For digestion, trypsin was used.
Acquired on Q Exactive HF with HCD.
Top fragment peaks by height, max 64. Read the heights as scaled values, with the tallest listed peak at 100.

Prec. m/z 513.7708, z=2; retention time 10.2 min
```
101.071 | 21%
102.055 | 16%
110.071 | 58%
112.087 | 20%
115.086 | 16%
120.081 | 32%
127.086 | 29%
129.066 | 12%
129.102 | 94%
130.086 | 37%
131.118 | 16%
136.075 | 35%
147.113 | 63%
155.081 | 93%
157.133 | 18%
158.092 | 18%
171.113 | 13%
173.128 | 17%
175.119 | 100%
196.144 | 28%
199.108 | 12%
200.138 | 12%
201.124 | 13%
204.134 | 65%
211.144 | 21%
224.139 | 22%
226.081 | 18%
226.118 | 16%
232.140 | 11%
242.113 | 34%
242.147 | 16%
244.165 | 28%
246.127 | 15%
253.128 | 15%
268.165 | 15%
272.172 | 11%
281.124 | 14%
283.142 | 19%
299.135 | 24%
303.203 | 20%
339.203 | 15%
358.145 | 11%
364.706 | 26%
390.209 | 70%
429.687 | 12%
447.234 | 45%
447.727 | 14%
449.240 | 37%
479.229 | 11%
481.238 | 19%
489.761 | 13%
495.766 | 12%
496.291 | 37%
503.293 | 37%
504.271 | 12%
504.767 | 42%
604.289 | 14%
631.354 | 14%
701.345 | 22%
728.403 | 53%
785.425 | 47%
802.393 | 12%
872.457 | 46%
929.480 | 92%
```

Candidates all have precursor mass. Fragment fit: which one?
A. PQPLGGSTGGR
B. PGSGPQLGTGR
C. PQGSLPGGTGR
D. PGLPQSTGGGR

Which one? B, PGSGPQLGTGR. A count of matched b and y ions gives 5 for A, 13 for B, 7 for C and 7 for D.

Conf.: firm, 99%
Matched peaks: immonium Q (101.071), immonium R-NH3 (112.087), a_2 (127.086), b_2 (155.081), y_1-NH3 (158.092), int(LG) (171.113), y_1 (175.119), int(PQ) (226.118), y_2 (232.140), b_3 (242.113), int(QL) (242.147), b_4-H2O (281.124), int(GPQ) (283.142), b_4 (299.135), int(PQL) (339.203), y_7²⁺ (364.706), y_4 (390.209), y_5 (503.293), parent-H2O²⁺ (504.767), y_6 (631.354), y_7 (728.403), y_8 (785.425), y_9 (872.457), y_10 (929.480)